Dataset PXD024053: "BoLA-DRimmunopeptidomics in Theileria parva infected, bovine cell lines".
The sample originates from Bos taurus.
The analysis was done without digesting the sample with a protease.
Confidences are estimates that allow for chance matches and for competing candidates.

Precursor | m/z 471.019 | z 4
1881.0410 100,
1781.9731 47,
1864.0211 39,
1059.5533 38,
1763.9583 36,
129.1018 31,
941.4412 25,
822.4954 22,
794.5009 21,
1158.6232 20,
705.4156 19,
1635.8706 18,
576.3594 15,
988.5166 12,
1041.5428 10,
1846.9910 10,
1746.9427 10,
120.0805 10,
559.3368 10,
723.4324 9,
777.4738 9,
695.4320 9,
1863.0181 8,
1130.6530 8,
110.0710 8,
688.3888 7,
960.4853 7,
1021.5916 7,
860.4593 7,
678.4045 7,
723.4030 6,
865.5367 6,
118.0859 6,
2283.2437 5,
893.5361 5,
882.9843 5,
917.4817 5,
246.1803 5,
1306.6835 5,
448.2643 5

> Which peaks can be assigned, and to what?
{"118.09": "y1 +V", "246.18": "y2 +K", "723.40": "y6", "860.46": "y7 +H", "917.48": "y8 +G", "988.52": "y9 +A", "1059.55": "y10 +A", "1158.62": "y11 +V", "448.26": "b3 +KRY", "576.36": "b4 +K", "723.43": "b5 +F", "822.50": "b6 +V", "893.54": "b7 +A", "1021.59": "b9 +AG", "1635.87": "b14", "1763.96": "b15 +K", "1041.54": "y10-H2O", "559.34": "b4-NH3", "705.42": "b5-H2O", "1746.94": "b15-NH3", "695.43": "a5", "794.50": "a6", "865.54": "a7", "1881.04": "parent", "110.07": "imm. H", "120.08": "imm. F"}

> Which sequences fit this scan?
KRYKFVAAGHGKYEKV, probability 0.99

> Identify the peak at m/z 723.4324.
The peak at m/z 723.4324 comes from b5, that is, the first 5 residues (KRYKF), charge 1+.

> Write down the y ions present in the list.
y1, y2, y6, y7, y8, y9, y10 and y11.